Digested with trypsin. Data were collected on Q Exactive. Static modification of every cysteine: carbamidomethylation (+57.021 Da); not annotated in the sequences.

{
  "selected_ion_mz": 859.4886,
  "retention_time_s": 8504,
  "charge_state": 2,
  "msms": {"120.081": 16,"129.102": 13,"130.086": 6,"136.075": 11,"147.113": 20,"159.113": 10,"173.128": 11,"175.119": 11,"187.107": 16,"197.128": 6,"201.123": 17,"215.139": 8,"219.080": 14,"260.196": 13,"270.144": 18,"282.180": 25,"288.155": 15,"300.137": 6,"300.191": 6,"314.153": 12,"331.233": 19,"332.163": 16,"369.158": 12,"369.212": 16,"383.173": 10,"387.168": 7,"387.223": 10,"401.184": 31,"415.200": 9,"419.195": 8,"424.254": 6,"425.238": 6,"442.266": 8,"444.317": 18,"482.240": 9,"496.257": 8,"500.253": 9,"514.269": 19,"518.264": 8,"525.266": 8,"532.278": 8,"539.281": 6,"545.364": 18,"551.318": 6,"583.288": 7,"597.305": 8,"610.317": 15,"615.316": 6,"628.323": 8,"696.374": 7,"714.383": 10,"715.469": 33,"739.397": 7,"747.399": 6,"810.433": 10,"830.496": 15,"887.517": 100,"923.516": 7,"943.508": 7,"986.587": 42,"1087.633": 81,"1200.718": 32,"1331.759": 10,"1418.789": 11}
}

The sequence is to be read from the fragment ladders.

The uncharged mass of the precursor at m/z 859.4886 (2+) is 1716.963 Da.

Here is the y series, read from the C-terminus and starting from water plus a proton (19.018):
y1 147.113: +128.095 = K
y2 260.196: +113.083 = L/I
y3 331.233: +71.037 = A
y4 444.317: +113.084 = L/I
y5 545.364: +101.047 = T
y7 715.469: +170.105 = a gap that fits A + V, or G + L/I (order open)
y8 830.496: +115.027 = D
y9 887.517: +57.021 = G
y10 986.587: +99.070 = V
y11 1087.633: +101.046 = T
y12 1200.718: +113.085 = L/I
y13 1331.759: +131.041 = M
y14 1418.789: +87.030 = S
The whole peptide (MH+) lies 299.18 above the last y ion, matching a gap that fits L/I + W (order open)

b series, read from the N-terminus, beginning at a proton (1.007):
b2 187.107: +186.100 = a gap that fits S + V (order open)
b3 300.191: +113.084 = L/I
b4 387.223: +87.032 = S
b5 518.264: +131.041 = M

So far the sequence reads <gap 186.100>LSMLTVGD<gap 170.105>TLALK, with masses in place of the unread parts. L is written for L/I.

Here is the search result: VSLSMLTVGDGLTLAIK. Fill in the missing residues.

- VS: calculated 186.100, observed 186.100
- GL: calculated 170.106, observed 170.105
Its calculated mass is 1716.970 Da, and the precursor gives 1716.963.

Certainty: 0.99
Explained peaks:
887.52  y9
1087.63  y11
986.59  y10
715.47  y7
1200.72  y12
282.18  b3-H2O
147.11  y1
331.23  y3
270.14  int SLS-H2O
545.36  y5
444.32  y4
201.12  int SL
187.11  b2
369.21  b4-H2O
332.16  int LSM
830.50  y8
288.16  int SLS
219.08  int SM
260.20  y2
129.10  y1-H2O
314.15  int LSM-H2O
1418.79  y14
173.13  int SL-CO
387.22  b4
159.11  a2
714.38  b7-H2O
1331.76  y13
500.25  b5-H2O
419.20  int SLSM
215.14  int LT
518.26  b5
197.13  int LT-H2O
130.09  y1-NH3
300.19  b3